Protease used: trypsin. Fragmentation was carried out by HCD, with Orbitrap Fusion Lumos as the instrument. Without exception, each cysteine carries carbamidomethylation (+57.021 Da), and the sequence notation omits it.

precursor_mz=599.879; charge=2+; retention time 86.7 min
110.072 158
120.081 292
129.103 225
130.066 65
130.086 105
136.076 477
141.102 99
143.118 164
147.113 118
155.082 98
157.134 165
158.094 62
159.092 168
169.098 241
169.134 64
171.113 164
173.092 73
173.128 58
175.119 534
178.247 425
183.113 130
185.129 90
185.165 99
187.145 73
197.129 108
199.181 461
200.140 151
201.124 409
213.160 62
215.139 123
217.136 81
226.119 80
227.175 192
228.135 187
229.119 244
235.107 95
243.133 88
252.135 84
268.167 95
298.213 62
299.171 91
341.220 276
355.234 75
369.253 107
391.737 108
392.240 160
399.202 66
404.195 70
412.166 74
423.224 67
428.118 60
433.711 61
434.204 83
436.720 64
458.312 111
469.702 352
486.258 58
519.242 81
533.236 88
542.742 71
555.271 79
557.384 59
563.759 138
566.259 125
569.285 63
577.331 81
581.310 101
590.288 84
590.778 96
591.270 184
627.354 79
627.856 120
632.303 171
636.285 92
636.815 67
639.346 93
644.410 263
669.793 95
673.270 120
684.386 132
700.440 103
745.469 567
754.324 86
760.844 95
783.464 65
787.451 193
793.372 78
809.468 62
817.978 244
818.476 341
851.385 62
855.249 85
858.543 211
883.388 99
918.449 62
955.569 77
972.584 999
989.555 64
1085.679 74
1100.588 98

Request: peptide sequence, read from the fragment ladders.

In neutral form, the 2+ precursor at m/z 599.879 has a mass of 1197.743 Da.

y-ion ladder, read starting at the C-terminus, from H2O plus a proton (19.018):
y1 175.119: +156.101 = R
y? 458.312: +283.193 = an unresolved gap
y? 557.384: +99.072 = V
y? 644.410: +87.026 = S
y? 745.469: +101.059 = T
y? 858.543: +113.074 = L/I
y? 972.584: +114.041 = N
y? 1085.679: +113.095 = L/I
What remains between the final y ion and the whole peptide (MH+)? 113.07 = L/I

b ladder, starting at 1.007 for a proton, read from the N-terminus:
b2 227.175: +226.168 = a gap consistent with L/I + L/I
b3 341.220: +114.045 = N

So far the sequence reads LLNLTSV[283.193]R, with masses in place of the unread parts. I and L are not distinguished.

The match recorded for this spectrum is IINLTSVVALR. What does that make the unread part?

283.193 = VAL (calculated 283.190)
Its calculated mass is 1197.745 Da, and the precursor gives 1197.743.

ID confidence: high
Ion assignments: 158.094 [y1-NH3]; 175.119 [y1]; 199.181 [a2]; 227.175 [b2]; 341.220 [b3]; 458.312 [y4]; 557.384 [y5]; 644.410 [y6]; 745.469 [y7]; 858.543 [y8]; 955.569 [y9-NH3]; 972.584 [y9]; 1085.679 [y10]